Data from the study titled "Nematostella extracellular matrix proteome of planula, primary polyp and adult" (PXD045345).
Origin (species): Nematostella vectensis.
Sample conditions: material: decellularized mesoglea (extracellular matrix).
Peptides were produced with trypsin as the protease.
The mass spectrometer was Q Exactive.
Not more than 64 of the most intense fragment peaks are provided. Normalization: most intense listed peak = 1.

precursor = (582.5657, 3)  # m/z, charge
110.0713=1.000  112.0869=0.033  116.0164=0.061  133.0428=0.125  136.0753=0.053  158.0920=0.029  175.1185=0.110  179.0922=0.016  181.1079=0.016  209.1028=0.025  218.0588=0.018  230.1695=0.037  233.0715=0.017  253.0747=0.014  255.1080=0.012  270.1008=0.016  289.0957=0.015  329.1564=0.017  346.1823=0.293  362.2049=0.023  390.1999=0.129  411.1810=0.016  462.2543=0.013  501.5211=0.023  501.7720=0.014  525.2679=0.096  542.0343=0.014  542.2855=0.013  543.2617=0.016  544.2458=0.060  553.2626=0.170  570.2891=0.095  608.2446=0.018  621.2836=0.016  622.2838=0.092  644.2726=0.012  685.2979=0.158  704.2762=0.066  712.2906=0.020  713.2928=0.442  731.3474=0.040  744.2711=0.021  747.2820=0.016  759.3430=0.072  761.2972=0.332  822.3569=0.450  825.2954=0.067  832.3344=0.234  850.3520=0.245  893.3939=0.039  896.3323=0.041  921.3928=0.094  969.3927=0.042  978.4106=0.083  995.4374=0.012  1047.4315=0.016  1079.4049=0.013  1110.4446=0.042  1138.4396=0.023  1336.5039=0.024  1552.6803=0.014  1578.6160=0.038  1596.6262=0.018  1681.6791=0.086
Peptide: [TMT6plex]-C[Carbamidomethyl]YC[Carbamidomethyl]HAGC[Carbamidomethyl]M[Oxidation]DGNR (0.99)
Mods: a TMT 6/10/11-plex tag on the N-terminus, carbamidomethylation on C1, carbamidomethylation on C3, carbamidomethylation on C7 and oxidation on M8 | Calculated mass: 1744.6741 Da | Matched intensity: 85% | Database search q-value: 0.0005 | Source protein: Uncharacterized protein (NEMVEDRAFT_v1g210881, A7SE62) | Neutral mass: 1744.675 Da
Labelled peaks: 175.12: y1 +R, 346.18: y3 +GN, 608.24: y5 +M[Oxidation]D, 825.30: y7 +GC[Carbamidomethyl], 896.33: y8 +A, 390.20: b1 +[TMT6plex]-C[Carbamidomethyl], 553.26: b2 +Y, 713.29: b3 +C[Carbamidomethyl], 850.35: b4 +H, 921.39: b5 +A, 978.41: b6 +G, 1138.44: b7 +C[Carbamidomethyl], 158.09: y1-NH3, 329.16: y3-NH3, 544.25: y5-CH4SO, 704.28: y6-CH4SO, 761.30: y7-CH4SO, 969.39: y9-CH4SO, 832.33: b4-H2O, 1336.50: b9-CH4SO, 362.20: a1, 525.27: a2, 685.30: a3, 822.36: a4, 893.39: a5, 1110.44: a7, 181.11: int. HA-CO, 209.10: int. HA, 218.06: int. GC[Carbamidomethyl], 289.10: int. AGC[Carbamidomethyl], 110.07: imm H, 112.09: imm R-NH3, 133.04: imm C(cam), 136.08: imm Y, 230.17: intact tag